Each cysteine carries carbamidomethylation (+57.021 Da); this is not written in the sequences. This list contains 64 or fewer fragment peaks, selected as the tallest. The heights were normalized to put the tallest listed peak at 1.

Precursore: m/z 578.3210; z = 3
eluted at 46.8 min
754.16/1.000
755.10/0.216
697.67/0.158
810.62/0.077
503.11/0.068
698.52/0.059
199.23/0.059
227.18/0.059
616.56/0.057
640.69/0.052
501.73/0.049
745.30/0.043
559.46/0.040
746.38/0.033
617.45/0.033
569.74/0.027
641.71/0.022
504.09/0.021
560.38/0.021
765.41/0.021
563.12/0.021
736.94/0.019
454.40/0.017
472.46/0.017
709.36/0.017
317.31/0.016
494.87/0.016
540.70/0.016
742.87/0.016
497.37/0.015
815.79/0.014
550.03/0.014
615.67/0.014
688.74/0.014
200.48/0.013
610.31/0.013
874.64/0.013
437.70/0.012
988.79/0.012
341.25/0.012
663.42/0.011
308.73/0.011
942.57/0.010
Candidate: LLLNYNKEEDALLGK 0.99
Calculated mass: 1731.9407 Da
Share of listed intensity explained: 63%
Bonds covered: 6 of 14
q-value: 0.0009
Observed mass: 1731.941 Da
Labelled peaks:
616.56	y6
640.69	y11++
697.67	y12++
754.16	y13++
503.11	y13+++
810.62	y14++
227.18	b2
765.41	b13++
199.23	a2

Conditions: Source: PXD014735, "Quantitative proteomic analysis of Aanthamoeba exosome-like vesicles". Biological source: Acanthamoeba castellanii. Conditions of this sample: strain: ATCC 30010; material: extracellular vesicles from culture supernatant; medium: PYG medium (proteose peptone yeast extract glucose); extract: exosome-like vesicle protein, trypsin digest, desalted. Digestion: trypsin. The measurements used LTQ Orbitrap as the mass spectrometer and CID for fragmentation. MS2 resolution: low (0.5 m/z tolerance).